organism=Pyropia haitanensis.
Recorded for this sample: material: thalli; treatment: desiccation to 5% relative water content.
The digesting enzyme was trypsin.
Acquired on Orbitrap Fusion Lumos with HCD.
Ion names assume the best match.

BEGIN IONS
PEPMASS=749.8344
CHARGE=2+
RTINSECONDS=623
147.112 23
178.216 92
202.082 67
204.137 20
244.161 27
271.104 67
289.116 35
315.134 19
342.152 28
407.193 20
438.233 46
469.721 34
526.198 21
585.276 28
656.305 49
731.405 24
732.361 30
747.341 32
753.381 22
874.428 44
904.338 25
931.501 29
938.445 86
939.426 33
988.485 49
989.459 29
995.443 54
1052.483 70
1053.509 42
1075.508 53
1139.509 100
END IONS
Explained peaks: [(147.112, "y1 +K"), (204.137, "y2 +G"), (438.233, "y4 +SF"), (585.276, "y5 +M[+15.9949]"), (656.305, "y6 +A"), (938.445, "y9 +PGQ"), (469.721, "y9^2"), (995.443, "y10 +G"), (1052.483, "y11 +G"), (1139.509, "y12 +S"), (202.082, "b2 +SN"), (289.116, "b3 +S"), (988.485, "y11-64"), (1075.508, "y12-64"), (271.104, "b3-18")]
Interpretation: SNSASGGPGQAM[+15.9949]SFGK
Conf.: 99%
Lower-ranked matches: none found
Elemental formula: C60H95N19O24S
Precursor mass error: +1.6 ppm
Share of listed intensity explained: 60%
Bond coverage: 11 of 15
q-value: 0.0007
From protein: ATP-dependent zinc metalloprotease FtsH (ftsH, M9PS14)